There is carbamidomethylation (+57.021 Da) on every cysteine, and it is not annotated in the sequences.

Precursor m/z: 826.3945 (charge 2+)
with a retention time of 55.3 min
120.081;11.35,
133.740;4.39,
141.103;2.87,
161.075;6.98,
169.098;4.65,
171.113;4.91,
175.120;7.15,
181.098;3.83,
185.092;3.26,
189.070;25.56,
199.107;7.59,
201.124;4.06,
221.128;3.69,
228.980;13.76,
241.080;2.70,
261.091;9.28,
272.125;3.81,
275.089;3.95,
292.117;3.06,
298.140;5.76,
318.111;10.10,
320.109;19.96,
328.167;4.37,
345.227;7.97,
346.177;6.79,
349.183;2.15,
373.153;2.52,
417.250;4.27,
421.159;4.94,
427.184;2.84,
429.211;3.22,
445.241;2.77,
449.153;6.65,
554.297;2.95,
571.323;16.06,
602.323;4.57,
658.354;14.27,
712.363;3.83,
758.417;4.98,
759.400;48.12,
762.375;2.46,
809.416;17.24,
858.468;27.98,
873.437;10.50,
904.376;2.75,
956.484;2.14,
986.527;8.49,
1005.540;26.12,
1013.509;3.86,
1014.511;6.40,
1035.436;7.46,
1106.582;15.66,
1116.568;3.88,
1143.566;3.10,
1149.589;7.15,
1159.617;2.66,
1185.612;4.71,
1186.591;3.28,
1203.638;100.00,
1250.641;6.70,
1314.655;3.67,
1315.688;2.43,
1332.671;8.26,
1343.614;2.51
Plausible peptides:
1. MGMEPTFVTSPEGIR - 0.99
Elemental formula: C71H114N18O23S2
Calculated mass: 1650.7746 Da
Precursor mass error: -0.1 ppm
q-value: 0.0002
Neutral mass: 1650.774 Da
Order not fixed by the main ion series: M1-G2, P11-E12, G13-I14
Labelled peaks:
y1: 175.120
y3: 345.227
y5: 571.323
y6: 658.354
y7: 759.400
y8: 858.468
y9: 1005.540
y10: 1106.582
y11: 1203.638
y11^2: 602.323
y12: 1332.671
b2: 189.070
b3: 320.109
b4: 449.153
y5-NH3: 554.297
a2: 161.075
a3: 292.117
a4: 421.159
int(GI): 171.113
int(PT-H2O): 181.098
int(SP): 185.092
int(PT): 199.107
int(VT): 201.124
int(ME): 261.091
int(GME): 318.111
int(PTF-H2O): 328.167
int(PTF): 346.177
imm. F: 120.081
Apparently also in the isolation window: TTSLTYIDGENGILR (2+, m/z 826.93): y7 758.417, y9 986.527, y10 1149.589, y11 1250.641

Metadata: Recorded for this sample: organism: Metallosphaera javensis; material: whole cells; treatment: none (host monoculture). Proteins were proteolysed with trypsin. Instrument = Orbitrap Exploris 480; fragmentation = HCD.